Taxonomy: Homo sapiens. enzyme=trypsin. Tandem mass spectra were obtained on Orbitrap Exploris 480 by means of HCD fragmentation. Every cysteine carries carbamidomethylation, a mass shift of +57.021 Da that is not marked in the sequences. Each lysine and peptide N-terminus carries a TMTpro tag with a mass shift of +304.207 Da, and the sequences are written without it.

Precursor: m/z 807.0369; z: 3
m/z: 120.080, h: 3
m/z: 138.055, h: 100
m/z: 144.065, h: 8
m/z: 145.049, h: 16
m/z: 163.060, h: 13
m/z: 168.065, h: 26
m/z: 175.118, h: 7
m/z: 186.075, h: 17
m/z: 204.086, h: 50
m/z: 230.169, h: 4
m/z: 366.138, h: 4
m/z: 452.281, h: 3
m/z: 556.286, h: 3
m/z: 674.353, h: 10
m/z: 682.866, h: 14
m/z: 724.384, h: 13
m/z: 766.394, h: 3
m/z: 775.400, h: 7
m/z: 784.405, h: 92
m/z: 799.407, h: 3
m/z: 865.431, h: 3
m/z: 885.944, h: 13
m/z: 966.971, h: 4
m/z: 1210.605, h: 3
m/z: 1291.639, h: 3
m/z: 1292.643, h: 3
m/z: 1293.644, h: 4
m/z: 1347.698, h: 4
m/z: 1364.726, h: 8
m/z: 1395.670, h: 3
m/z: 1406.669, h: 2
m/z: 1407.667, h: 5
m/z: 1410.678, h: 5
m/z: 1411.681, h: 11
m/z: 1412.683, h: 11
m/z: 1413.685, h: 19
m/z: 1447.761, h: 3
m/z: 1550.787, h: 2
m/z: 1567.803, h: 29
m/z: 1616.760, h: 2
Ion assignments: 120.080 is imm(F); 138.055 is oxonium HexNAc fragment; 144.065 is oxonium HexNAc fragment; 168.065 is oxonium HexNAc-2H2O; 175.118 is y1; 186.075 is oxonium HexNAc-H2O; 204.086 is oxonium HexNAc; 366.138 is oxonium HexHexNAc; 452.281 is b1; 556.286 is y4; 682.866 is Y0++; 724.384 is y6-H2O; 784.405 is Y1++; 799.407 is y7; 885.944 is Y2++; 966.971 is Y3++; 1364.726 is Y0; 1567.803 is Y1
Leading candidate: FN[Glycan:HexNAc2Hex4]GSVSFFR
Probability correct: 90%
Molecular formula: C98[13C]7H160N16[15N]2O46
Share of listed intensity explained: 75%
Backbone bonds with an ion: 4 of 8
Source protein: Microfibril-associated glycoprotein 4 (MFAP4, P55083)
Protein's organism: Homo sapiens
Observed mass: 2418.089 Da